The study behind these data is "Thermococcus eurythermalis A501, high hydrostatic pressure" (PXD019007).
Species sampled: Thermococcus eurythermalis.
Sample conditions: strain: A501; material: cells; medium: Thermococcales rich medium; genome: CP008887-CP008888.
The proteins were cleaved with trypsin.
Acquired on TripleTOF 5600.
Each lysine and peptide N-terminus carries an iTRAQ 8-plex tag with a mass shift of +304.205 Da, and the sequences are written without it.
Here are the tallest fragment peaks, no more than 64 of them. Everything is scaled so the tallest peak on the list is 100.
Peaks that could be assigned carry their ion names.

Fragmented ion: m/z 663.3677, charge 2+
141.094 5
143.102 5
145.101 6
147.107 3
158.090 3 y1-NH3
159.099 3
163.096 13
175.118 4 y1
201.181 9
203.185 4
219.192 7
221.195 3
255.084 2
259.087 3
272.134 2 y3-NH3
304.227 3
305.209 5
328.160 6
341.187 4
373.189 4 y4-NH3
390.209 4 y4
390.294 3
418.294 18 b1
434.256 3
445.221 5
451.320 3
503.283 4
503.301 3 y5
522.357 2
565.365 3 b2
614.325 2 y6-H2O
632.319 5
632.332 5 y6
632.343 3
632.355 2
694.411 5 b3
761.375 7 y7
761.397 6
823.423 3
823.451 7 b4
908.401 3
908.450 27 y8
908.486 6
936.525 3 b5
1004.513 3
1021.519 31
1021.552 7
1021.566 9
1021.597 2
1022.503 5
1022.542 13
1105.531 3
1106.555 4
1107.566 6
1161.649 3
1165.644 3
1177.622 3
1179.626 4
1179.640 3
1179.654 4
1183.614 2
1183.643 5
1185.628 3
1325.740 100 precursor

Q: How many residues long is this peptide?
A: It contains 9 residues.

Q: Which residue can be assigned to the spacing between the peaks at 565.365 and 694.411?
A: Gap of 129.046 observed, consistent with residue mass 129.043 for glutamate (E).

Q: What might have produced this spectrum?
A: LFEELTGGR
Confidence in the match: 0.99

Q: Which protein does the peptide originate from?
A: NADH-quinone oxidoreductase subunit D (TEU_08445, A0A097QV46), residues 161 to 169.